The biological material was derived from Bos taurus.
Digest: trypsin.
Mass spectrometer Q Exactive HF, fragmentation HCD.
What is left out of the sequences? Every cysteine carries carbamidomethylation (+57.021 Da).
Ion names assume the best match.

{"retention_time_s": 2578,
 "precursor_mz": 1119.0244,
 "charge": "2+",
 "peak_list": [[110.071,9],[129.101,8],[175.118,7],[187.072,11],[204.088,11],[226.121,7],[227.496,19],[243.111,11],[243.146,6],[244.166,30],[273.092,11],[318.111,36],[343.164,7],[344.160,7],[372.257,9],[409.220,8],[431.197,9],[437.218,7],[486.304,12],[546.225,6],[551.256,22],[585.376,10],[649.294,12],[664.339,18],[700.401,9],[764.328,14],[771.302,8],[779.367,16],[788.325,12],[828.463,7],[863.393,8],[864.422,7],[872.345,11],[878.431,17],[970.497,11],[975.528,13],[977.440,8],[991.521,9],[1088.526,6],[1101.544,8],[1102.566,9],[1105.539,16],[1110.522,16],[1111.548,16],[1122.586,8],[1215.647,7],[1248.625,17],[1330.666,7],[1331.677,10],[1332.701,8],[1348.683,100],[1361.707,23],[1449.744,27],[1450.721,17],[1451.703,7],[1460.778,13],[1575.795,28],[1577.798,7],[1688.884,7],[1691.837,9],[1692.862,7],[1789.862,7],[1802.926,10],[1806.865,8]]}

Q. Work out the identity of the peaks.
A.
1348.683 → y11
318.111 → b3
244.166 → y2
1449.744 → y12
1110.522 → p-NH3++
764.328 → int PEFFQD
975.528 → y8
486.304 → y4
788.325 → b7
187.072 → b2
243.111 → int NQ
872.345 → b8-NH3
1331.677 → y11-NH3
585.376 → y5
700.401 → y6
431.197 → b4
372.257 → y3
1691.837 → y14
771.302 → b7-NH3
1806.865 → y15
1122.586 → y9
129.101 → y1-H2O
344.160 → int NQT
1577.798 → y13
828.463 → y7
1789.862 → y15-NH3
343.164 → int LDN
1330.666 → y11-H2O
243.146 → int NK
546.225 → b5

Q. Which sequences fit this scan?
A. DAMLDNQTPEFFQDVNKPK (confidence 99%)

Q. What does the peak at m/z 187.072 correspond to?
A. Peak m/z 187.072 -> b2: the first 2 residues (DA), charge 1+.